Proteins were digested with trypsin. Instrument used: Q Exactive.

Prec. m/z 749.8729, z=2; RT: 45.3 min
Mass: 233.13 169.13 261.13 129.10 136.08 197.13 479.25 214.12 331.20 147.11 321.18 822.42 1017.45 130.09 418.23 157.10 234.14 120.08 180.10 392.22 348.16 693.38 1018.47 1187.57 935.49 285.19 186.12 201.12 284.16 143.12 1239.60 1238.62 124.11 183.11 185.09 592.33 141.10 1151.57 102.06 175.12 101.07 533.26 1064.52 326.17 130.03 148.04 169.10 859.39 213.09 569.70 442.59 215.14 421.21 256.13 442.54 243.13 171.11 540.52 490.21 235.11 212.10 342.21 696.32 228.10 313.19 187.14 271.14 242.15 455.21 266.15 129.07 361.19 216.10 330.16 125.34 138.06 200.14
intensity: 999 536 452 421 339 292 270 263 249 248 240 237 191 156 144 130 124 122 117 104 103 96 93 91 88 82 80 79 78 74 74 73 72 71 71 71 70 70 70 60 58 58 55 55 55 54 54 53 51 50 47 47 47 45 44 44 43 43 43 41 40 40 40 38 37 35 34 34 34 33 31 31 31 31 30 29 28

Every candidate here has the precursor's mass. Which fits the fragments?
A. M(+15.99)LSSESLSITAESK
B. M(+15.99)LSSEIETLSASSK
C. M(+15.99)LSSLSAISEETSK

Chosen: B (M(+15.99)LSSEIETLSASSK).

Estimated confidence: firm, 99%
Fragment assignments: 233.13 = a2, 261.13 = b2, 129.10 = y1-H2O, 197.13 = b2-CH4SO, 479.25 = y5, 147.11 = y1, 321.18 = y3, 822.42 = y8, 130.09 = y1-NH3, 234.14 = y2, 392.22 = y4, 348.16 = b3, 693.38 = y7, 935.49 = y9, 284.16 = b3-CH4SO, 1238.62 = y12, 592.33 = y6, 1151.57 = y11, 102.06 = imm E